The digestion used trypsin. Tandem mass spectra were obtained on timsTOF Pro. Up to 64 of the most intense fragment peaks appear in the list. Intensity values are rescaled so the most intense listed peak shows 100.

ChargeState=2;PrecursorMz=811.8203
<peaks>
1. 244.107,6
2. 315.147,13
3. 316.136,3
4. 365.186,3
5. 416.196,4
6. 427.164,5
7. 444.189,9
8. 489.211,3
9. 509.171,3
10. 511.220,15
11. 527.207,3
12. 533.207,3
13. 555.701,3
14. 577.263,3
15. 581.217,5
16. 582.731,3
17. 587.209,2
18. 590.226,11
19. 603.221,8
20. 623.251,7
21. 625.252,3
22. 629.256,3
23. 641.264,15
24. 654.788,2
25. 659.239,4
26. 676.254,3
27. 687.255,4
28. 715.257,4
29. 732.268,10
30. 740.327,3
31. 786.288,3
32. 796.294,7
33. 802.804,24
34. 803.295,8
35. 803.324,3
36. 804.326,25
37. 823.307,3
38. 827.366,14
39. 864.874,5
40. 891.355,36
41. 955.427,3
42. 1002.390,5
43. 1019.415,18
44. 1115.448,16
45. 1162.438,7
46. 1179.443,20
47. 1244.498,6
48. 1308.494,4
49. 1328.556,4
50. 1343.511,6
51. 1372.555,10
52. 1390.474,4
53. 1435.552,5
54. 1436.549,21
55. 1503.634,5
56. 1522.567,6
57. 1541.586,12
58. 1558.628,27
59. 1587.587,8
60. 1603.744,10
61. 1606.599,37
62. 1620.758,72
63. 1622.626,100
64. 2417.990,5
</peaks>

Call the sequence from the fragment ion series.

The neutral mass of the precursor (m/z 811.8203, 2+) is 1621.626 Da.

From a start of water plus a proton (19.018), the y ions read from the C-terminal end:
y 365.186: +346.168 = residues left unassigned
y 641.264: +276.078 = perhaps E + M(+15.99) (order unknown)
y 804.326: +163.062 = Y
y 891.355: +87.029 = S
y 1019.415: +128.060 = Q
y 1179.443: +160.028 = C(+57.02)
y 1308.494: +129.051 = E
y 1436.549: +128.055 = perhaps Q, or A + G (order unknown)
MH+ minus the last y ion: 186.08 = W

We read the b series from the N-terminus, starting from a proton (1.007):
b2 244.107: +243.100 = perhaps D + Q, or E + N, or G + W (order unknown)
b3 315.147: +71.040 = A
b4 444.189: +129.042 = E
b6 732.268: +288.079 = perhaps C(+57.02) + Q (order unknown)

Given the precursor mass, the b ion at 244.107 and the y ion at 1436.549 break bonds that are 57.02 apart: G

Combined: WGAEC(+57.02)QSY(276.078 Da)(346.168 Da). These steps give only the mass of each gap.

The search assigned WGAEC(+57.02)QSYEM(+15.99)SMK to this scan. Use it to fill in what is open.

EM(+15.99) weighs 276.078, for the gap of 276.078.
SMK weighs 346.167, for the gap of 346.168.
Calculated mass 1621.621 Da; observed 1621.626 Da.

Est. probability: 0.95
Annotated peaks: 365.186 (y3) | 641.264 (y5) | 804.326 (y6) | 891.355 (y7) | 1019.415 (y8) | 1179.443 (y9) | 590.226 (y9 2+) | 1308.494 (y10) | 1436.549 (y12) | 244.107 (b2) | 315.147 (b3) | 444.189 (b4) | 732.268 (b6) | 577.263 (y5-CH4SO) | 623.251 (y5-H2O) | 740.327 (y6-CH4SO) | 1002.390 (y8-NH3) | 1115.448 (y9-CH4SO) | 1162.438 (y9-NH3) | 581.217 (y9-H2O 2+) | 1244.498 (y10-CH4SO) | 1372.555 (y12-CH4SO) | 715.257 (b6-NH3) | 416.196 (a4) | 802.804 (precursor-H2O 2+) | 803.295 (precursor-NH3 2+) | 1622.626 (precursor)